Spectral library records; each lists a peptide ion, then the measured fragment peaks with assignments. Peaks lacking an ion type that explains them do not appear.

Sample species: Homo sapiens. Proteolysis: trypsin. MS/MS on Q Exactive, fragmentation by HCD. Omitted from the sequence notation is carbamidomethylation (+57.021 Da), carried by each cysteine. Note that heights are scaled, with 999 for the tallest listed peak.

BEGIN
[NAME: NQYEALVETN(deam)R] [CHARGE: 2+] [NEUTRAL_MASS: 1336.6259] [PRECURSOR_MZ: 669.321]
| mz | I | Ion |
| ----- | ----- | ----- |
| 101.071 | 72 | imm. Q |
| 102.055 | 45 | imm. E |
| 112.087 | 62 | imm. R-NH3 |
| 136.076 | 743 | imm. Y |
| 158.092 | 125 | y1-NH3 |
| 175.119 | 722 | y1 |
| 215.114 | 79 | a2 |
| 226.082 | 582 | b2-NH3 |
| 243.108 | 999 | b2 |
| 272.135 | 105 | y2-H2O |
| 275.103 | 47 | internal YE-H2O |
| 290.145 | 208 | y2 |
| 293.114 | 71 | internal YE |
| 364.149 | 93 | internal YEA |
| 378.177 | 49 | a3 |
| 389.145 | 88 | b3-NH3 |
| 391.193 | 245 | y3 |
| 406.171 | 332 | b3 |
| 518.187 | 60 | b4-NH3 |
| 520.236 | 389 | y4 |
| 535.215 | 72 | b4 |
| 603.290 | 88 | y10-H2O++ |
| 606.252 | 51 | b5 |
| 619.304 | 561 | y5 |
| 732.388 | 379 | y6 |
| 803.425 | 622 | y7 |
| 914.456 | 104 | y8-H2O |
| 932.467 | 642 | y8 |
| 1095.530 | 977 | y9 |
END
Probability: 0.99

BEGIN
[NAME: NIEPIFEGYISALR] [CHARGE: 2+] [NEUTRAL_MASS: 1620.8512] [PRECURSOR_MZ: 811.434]
| mz | I | Ion |
| ----- | ----- | ----- |
| 120.081 | 502 | imm. F |
| 136.076 | 101 | imm. Y |
| 175.119 | 295 | y1 |
| 183.113 | 128 | internal IS-H2O |
| 183.149 | 356 | internal PI-CO |
| 200.139 | 896 | a2 |
| 201.123 | 145 | internal IS |
| 211.108 | 108 | b2-NH3 |
| 211.144 | 197 | internal PI |
| 215.139 | 140 | internal IE-CO |
| 228.134 | 562 | b2 |
| 243.133 | 106 | internal IE |
| 277.118 | 71 | internal FE |
| 288.203 | 122 | y2 |
| 329.182 | 53 | a3 |
| 340.152 | 67 | b3-NH3 |
| 357.176 | 291 | b3 |
| 446.272 | 121 | y4 |
| 559.358 | 85 | y5 |
| 633.348 | 151 | y11++ |
| 779.441 | 350 | y7 |
| 802.912 | 55 | p-NH3++ |
| 908.481 | 252 | y8 |
| 1055.551 | 526 | y9 |
| 1168.638 | 114 | y10 |
| 1265.689 | 999 | y11 |
| 1376.726 | 56 | y12-H2O |
| 1394.735 | 197 | y12 |
| 1395.732 | 208 | y12 iso1 |
END
Probability: 0.99

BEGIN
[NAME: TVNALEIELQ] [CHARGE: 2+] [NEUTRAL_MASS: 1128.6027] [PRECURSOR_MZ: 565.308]
| mz | I | Ion |
| ----- | ----- | ----- |
| 84.045 | 151 | imm. E-H2O |
| 86.097 | 635 | imm. L/I |
| 87.056 | 20 | imm. N |
| 101.071 | 94 | imm. Q |
| 102.055 | 115 | imm. E |
| 130.050 | 429 | y1-NH3 |
| 147.076 | 999 | y1 |
| 157.133 | 27 | internal AL-CO |
| 173.128 | 370 | a2 |
| 185.129 | 36 | internal AL |
| 186.087 | 38 | internal NA |
| 201.123 | 136 | b2 |
| 242.150 | 32 | y2-H2O |
| 243.134 | 189 | y2-NH3 |
| 260.160 | 332 | y2 |
| 299.171 | 59 | internal NAL |
| 314.170 | 31 | internal ALE |
| 315.166 | 69 | b3 |
| 356.217 | 44 | internal LEI |
| 368.192 | 37 | b4-H2O |
| 371.190 | 33 | y3-H2O |
| 372.175 | 41 | y3-NH3 |
| 386.202 | 97 | b4 |
| 389.202 | 20 | y3 |
| 428.213 | 77 | internal NALE |
| 481.276 | 49 | b5-H2O |
| 482.265 | 31 | b5-NH3 |
| 485.261 | 25 | y4-NH3 |
| 499.288 | 26 | b5 |
| 502.284 | 22 | y4 |
| 610.319 | 72 | b6-H2O |
| 611.306 | 49 | b6-NH3 |
| 628.330 | 58 | b6 |
| 723.400 | 22 | b7-H2O |
| 724.387 | 32 | b7-NH3 |
| 852.449 | 27 | b8-H2O |
END
Probability: 0.99